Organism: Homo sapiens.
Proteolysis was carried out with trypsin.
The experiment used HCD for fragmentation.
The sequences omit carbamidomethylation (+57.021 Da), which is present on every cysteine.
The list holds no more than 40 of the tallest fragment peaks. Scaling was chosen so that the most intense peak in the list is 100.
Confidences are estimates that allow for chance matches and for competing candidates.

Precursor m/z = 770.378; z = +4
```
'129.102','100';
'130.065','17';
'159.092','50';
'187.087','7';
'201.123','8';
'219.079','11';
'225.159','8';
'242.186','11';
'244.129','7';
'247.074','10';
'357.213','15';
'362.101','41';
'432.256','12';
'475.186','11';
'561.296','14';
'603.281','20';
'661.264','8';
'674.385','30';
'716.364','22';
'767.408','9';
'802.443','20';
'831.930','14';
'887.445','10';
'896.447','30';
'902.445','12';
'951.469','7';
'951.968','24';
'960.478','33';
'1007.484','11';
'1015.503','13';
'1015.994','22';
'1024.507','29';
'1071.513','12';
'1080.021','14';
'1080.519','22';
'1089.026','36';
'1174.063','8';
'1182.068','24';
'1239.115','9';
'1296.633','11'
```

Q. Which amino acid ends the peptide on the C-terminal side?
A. Lysine, K.

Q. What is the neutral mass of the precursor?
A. In daltons, 3077.483, from (m/z − 1.00728) × 4.

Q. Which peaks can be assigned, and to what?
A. y(3) +REK (432.256), y(4) +E (561.296), y(5) +L (674.385), y(6) +Q (802.443), y(12)++ (767.408), y(13)++ +E (831.930), y(14)++ +E (896.447), y(15)++ +Q (960.478), y(16)++ +Q (1024.507), y(17)++ +E (1089.026), y(18)++ +W (1182.068), b(2) +IK (242.186), b(3) +D (357.213), b(5) +MD (603.281), b(6) +L (716.364), b(7) +W (902.445), y(1)-H2O (129.102), y(14)-H2O++ (887.445), y(15)-H2O++ (951.469), y(15)-NH3++ (951.968), y(16)-H2O++ (1015.503), y(16)-NH3++ (1015.994), y(17)-H2O++ (1080.021), y(17)-NH3++ (1080.519), b(2)-NH3 (225.159), internal DM-CO (219.079), internal KD (244.129), internal DM (247.074), internal DMD (362.101), internal DMDL (475.186), immonium W (159.092)

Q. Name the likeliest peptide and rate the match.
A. IKDMDLWEQQEEERITTMQLEREK (confidence 99%)

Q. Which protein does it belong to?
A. Eukaryotic translation initiation factor 3 subunit A (EIF3A, Q14152), residues 719 to 742.

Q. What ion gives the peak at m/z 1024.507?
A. It is y(16)++ at m/z 1024.507: the last 16 residues (QQEEERITTMQLEREK), charge 2+.